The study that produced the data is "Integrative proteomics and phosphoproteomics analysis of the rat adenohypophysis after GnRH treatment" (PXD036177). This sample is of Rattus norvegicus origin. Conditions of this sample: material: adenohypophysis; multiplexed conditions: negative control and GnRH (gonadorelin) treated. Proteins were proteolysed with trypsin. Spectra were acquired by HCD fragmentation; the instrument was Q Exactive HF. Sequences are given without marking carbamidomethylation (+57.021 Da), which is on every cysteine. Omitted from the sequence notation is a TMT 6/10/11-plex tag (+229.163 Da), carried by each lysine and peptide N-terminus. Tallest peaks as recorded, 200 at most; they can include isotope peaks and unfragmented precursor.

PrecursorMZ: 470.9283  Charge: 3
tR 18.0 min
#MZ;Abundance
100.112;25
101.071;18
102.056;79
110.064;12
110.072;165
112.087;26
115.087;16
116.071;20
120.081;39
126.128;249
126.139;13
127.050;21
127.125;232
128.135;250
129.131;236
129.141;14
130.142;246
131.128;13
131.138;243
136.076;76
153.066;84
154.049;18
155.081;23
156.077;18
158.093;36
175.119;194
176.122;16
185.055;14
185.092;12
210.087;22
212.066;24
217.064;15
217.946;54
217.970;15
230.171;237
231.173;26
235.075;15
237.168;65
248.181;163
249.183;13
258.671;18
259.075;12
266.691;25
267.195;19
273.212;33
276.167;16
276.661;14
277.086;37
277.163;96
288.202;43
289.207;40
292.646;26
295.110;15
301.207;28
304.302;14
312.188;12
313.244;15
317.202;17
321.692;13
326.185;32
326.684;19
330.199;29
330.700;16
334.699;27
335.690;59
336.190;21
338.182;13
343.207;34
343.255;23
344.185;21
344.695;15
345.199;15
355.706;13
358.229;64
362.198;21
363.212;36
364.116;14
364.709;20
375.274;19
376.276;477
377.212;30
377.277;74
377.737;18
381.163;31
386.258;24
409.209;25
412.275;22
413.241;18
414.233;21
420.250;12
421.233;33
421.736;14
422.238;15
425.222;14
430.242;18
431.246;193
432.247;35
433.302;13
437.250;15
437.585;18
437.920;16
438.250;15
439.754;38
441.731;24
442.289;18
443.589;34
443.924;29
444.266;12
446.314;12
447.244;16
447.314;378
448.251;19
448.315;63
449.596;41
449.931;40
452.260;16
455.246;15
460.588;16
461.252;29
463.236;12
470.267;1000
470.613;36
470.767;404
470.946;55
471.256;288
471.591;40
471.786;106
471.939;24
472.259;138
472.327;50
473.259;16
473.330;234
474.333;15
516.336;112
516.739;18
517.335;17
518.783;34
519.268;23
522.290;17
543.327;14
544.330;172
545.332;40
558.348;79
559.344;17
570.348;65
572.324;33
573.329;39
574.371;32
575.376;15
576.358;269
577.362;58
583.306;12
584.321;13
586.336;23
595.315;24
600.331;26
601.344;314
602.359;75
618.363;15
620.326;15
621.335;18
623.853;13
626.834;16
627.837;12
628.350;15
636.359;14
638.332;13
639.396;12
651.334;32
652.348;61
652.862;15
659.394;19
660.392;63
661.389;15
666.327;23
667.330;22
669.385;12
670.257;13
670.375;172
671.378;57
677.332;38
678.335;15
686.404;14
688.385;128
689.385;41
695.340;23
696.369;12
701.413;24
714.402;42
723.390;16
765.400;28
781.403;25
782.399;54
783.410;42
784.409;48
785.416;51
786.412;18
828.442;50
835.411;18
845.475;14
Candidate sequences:
#1 SGGIGSM[Oxidation]EAK (near certain, 99%)
Modified residues: oxidation on M7
Elemental formula: C53[13C]8H105N13[15N]2O20S
Calculated mass: 1409.7590 Da
Error: +2.9 ppm
Share of listed intensity explained: 43%
Specificity: one end was not made by the enzyme
Order not shown by the fragments: none
Peak labels: y1 at 376.276, y2 at 447.314, b5 at 601.344, y3 at 576.358, reporter ion at 128.135, reporter ion at 126.128, reporter ion at 130.142, reporter ion at 131.138, tag ion at 230.171, reporter ion at 129.131, reporter ion at 127.125, b3 at 431.246, b4 at 544.330, b6-H2O at 670.375, b6 at 688.385, a4 at 516.336, imm. E at 102.056, y3-H2O at 558.348, y1 iso1 at 377.277, y2 iso1 at 448.315, a6 at 660.392, y3 iso1 at 577.362, b6-H2O iso1 at 671.378, b6 iso1 at 689.385, precursor-CH4SO^3 at 449.596, b4 iso1 at 545.332, precursor-CH4SO^3 iso1 at 449.931, b3 iso1 at 432.247, y4-CH4SO^2 at 330.199, tag ion iso1 at 231.173, y4^2 at 362.198, y4-CH4SO at 659.394, b3-H2O at 413.241, b7 at 835.411, a4 iso1 at 517.335, b1 at 317.202, y4 at 723.390, y4-CH4SO^2 iso1 at 330.700, a6 iso1 at 661.389, y6-H2O^2 at 425.222, internal SM[Oxidation]E at 364.116, reporter ion at 129.141